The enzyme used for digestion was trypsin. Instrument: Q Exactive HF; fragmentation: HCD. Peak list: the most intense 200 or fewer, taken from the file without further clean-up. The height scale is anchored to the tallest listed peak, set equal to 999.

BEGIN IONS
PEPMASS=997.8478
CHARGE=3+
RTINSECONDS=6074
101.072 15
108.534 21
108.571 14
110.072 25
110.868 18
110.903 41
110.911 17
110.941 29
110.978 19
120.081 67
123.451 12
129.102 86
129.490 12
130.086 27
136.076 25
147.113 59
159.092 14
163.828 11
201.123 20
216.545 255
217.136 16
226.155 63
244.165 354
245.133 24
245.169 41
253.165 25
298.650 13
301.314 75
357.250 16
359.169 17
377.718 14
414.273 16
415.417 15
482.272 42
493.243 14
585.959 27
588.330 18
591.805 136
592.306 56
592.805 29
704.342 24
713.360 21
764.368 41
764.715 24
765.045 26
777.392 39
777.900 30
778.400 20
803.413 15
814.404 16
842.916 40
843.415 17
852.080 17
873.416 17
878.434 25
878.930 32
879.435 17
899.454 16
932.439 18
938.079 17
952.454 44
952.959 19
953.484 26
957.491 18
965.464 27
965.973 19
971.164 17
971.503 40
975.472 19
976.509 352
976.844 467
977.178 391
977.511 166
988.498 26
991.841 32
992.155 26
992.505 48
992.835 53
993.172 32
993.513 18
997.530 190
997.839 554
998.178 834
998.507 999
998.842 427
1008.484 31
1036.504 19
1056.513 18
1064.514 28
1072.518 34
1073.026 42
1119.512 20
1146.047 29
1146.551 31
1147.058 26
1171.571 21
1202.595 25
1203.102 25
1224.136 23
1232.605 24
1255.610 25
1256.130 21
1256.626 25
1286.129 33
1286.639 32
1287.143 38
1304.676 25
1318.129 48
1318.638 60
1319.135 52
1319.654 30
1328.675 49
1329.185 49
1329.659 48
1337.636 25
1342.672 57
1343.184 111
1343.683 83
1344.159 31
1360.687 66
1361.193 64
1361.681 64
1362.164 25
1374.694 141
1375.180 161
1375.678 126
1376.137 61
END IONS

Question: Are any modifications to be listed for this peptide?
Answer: Reportable modification: yes; oxidation on M17.

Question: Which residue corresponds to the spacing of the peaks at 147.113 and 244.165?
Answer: The gap comes to 97.052. The residue that fits is proline (P), residue mass 97.053.

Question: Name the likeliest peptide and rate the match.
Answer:
1) LRPDRVAMQDATAQMAM[+15.9949]LQFISSGLPK (prob. 99%)

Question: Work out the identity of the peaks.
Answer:
mz,ion
101.072,Imm-Q
120.081,Imm-F
129.102,y1-H2O+
130.086,y1-NH3+
147.113,y1+
226.155,y2-H2O+
244.165,y2+
245.169,y2+ isotope
253.165,b2-NH3+
357.250,y3+
414.273,y4+
482.272,b4+
588.330,y6+
591.805,b10++
592.306,b10++ isotope
592.805,b10++ 2nd isotope
713.360,b13++
777.392,b14++
777.900,b14++ isotope
778.400,b14++ 2nd isotope
842.916,b15++
843.415,b15++ isotope
878.434,b16++
878.930,b16++ isotope
879.435,b16++ 2nd isotope
976.509,precursor-CH4SO+++
976.844,precursor-CH4SO+++ isotope
977.178,precursor-CH4SO+++ 2nd isotope
977.511,precursor-CH4SO+++ 3rd isotope
991.841,precursor-H2O+++
992.155,precursor-NH3+++
997.839,precursor+++
998.178,precursor+++ isotope
998.507,precursor+++ 2nd isotope
998.842,precursor+++ 3rd isotope
1008.484,b18++
1072.518,b19++
1073.026,b19++ isotope
1119.512,y21-NH3++
1146.047,b20++
1146.551,b20++ isotope
1147.058,b20++ 2nd isotope
1202.595,b21++
1203.102,b21++ isotope
1255.610,y23++
1318.129,b24++
1318.638,b24++ isotope
1319.135,b24++ 2nd isotope
1337.636,b12-NH3+
1374.694,b25++

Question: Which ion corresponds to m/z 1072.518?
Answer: m/z 1072.518 represents b19++, namely the first 19 residues (LRPDRVAMQDATAQMAMLQ), charge 2+.

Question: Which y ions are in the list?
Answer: y1, y2, y3, y4, y6 and y23.

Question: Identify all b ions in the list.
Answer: b4, b10, b13, b14, b15, b16, b18, b19, b20, b21, b24 and b25.